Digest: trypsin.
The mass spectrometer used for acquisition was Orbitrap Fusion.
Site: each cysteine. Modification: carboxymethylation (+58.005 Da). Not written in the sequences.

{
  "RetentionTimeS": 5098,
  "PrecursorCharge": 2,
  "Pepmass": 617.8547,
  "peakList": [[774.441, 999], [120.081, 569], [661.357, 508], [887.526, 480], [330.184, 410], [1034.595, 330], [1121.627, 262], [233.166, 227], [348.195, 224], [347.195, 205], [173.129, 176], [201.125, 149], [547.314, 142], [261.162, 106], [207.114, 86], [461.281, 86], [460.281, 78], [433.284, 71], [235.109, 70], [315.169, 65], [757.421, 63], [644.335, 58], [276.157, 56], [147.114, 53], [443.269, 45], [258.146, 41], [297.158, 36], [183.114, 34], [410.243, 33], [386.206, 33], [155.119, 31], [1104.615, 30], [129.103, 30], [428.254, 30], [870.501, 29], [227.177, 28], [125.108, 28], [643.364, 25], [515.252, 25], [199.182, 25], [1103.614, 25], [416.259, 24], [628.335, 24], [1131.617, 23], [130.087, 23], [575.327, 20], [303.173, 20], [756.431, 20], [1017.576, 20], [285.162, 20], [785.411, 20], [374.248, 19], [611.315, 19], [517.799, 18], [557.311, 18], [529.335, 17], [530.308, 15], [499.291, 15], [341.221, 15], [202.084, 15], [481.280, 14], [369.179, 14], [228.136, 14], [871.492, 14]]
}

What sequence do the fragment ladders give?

Charge 2+ and m/z 617.8547 put the neutral mass of the precursor at 1233.695 Da.

y series, read from the C-terminus, beginning at water plus a proton (19.018):
y1 147.114: +128.096 = K
y2 276.157: +129.043 = E
y3 347.195: +71.038 = A
y4 460.281: +113.086 = L/I
y5 547.314: +87.033 = S
y6 661.357: +114.043 = N
y7 774.441: +113.084 = L/I
y8 887.526: +113.085 = L/I
y9 1034.595: +147.069 = F
y10 1121.627: +87.032 = S
Remaining mass between the last y ion and MH+: 113.08 = L/I

Here is the b series, read from the N-terminus and starting from a proton (1.007):
b2 201.125: +200.118 = possibly L/I + S, or T + V
b3 348.195: +147.070 = F
b4 461.281: +113.086 = L/I

For the matched peptide, LSFLLNSIAEK, the calculated mass is 1233.697 Da. Note that the steps do not separate L from I.

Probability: 99%
Ions assigned: 120.081 -> immonium F | 129.103 -> y1-H2O | 130.087 -> y1-NH3 | 147.114 -> y1 | 173.129 -> a2 | 183.114 -> b2-H2O | 199.182 -> int LL-CO | 201.125 -> b2 | 202.084 -> int NS | 207.114 -> int SF-CO | 227.177 -> int LL | 228.136 -> int LN | 233.166 -> int FL-CO | 235.109 -> int SF | 258.146 -> y2-H2O | 261.162 -> int FL | 276.157 -> y2 | 297.158 -> int LNS-H2O | 315.169 -> int LNS | 330.184 -> b3-H2O | 341.221 -> int LLN | 347.195 -> y3 | 348.195 -> b3 | 374.248 -> int FLL | 386.206 -> int NSIA | 428.254 -> int LLNS | 433.284 -> a4 | 443.269 -> b4-H2O | 460.281 -> y4 | 461.281 -> b4 | 517.799 -> y9 2+ | 547.314 -> y5 | 644.335 -> y6-NH3 | 661.357 -> y6 | 756.431 -> y7-H2O | 774.441 -> y7 | 871.492 -> b8-NH3 | 887.526 -> y8 | 1017.576 -> y9-NH3 | 1034.595 -> y9 | 1103.614 -> y10-H2O | 1104.615 -> y10-H2O 13C | 1121.627 -> y10